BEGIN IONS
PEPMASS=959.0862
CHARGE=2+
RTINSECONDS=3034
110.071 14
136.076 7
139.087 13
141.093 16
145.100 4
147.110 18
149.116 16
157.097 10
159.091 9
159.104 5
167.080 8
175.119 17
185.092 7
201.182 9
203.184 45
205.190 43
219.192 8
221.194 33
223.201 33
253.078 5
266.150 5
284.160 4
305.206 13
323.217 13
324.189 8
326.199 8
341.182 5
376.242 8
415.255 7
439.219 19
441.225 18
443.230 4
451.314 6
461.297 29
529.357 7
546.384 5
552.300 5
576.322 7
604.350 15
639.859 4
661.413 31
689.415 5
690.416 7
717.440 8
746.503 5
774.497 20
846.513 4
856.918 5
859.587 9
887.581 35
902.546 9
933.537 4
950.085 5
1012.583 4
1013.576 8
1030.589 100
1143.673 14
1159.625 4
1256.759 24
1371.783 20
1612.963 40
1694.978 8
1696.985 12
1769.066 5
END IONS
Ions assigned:
175.12 y(1)
341.18 int(PSGV)
415.26 int(LTSL)
661.41 b(3)
690.42 y(6)
746.50 a(4)
774.50 b(4)
846.51 y(8)
859.59 a(5)
887.58 b(5)
902.55 y(14)^2
933.54 y(9)
950.09 p-H2O^2
1012.58 y(10)-H2O
1030.59 y(10)
1143.67 y(11)
1256.76 y(12)
1371.78 y(13)
Shortlist: {"IK[+304.2054]DLIPSGVLTSLTR": "99%"}
Modifications: an iTRAQ 8-plex tag on K2
Monoisotopic mass: 1916.1613 Da
Mass error: -1.8 ppm
Explained intensity: 36%
Backbone bonds with an ion: 9 of 14
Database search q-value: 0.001
Taxon: Penaeus vannamei
Stretches of unproven order: G8-V9, L10-T14

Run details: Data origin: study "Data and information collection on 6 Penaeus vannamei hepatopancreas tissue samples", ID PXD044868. Sample organism: Penaeus vannamei. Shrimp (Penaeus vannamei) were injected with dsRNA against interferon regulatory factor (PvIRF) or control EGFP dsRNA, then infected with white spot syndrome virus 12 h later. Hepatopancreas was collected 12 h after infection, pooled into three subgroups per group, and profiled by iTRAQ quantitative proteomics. Sample details: material: hepatopancreas; treatment: white spot syndrome virus infection; time: 12 h post infection. Protease for the digest: trypsin. The experiment used Q Exactive HF as its mass spectrometer.